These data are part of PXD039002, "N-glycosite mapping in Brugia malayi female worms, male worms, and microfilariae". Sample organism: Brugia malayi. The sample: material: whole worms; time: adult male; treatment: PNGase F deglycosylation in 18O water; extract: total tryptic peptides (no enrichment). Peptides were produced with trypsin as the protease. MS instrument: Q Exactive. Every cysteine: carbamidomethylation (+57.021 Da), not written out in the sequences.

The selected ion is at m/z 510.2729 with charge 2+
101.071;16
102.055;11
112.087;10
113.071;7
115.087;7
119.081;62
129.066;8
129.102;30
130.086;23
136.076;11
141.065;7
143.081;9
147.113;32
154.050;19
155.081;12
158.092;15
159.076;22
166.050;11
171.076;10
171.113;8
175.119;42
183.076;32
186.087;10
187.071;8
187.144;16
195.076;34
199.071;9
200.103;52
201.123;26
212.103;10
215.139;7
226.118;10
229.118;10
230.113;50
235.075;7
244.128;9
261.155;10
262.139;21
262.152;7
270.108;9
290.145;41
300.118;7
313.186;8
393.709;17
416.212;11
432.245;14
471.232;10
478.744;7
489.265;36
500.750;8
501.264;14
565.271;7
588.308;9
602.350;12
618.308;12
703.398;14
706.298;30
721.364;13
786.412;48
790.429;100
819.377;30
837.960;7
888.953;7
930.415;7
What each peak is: y1+ 147.113; y2+ 262.139; y4+ 432.245; y5+ 489.265; y6+ 602.350; y7+ 703.398; y8+ 790.429; b2+ 230.113; y1-H2O+ 129.102; y1-NH3+ 130.086; y2-H2O+ 244.128; b2-H2O+ 212.103; b3-NH3+ 300.118; precursor-H2O++ 501.264; imm Q 101.071
Possible sequences:
1) TQSTIGGIDK, probability 0.99
Modified residues: none
Chemical formula: C42H74N12O17
Calculated mass: 1018.5295 Da
Error: +1.7 ppm
Matched intensity: 33%
Observed mass: 1018.531 Da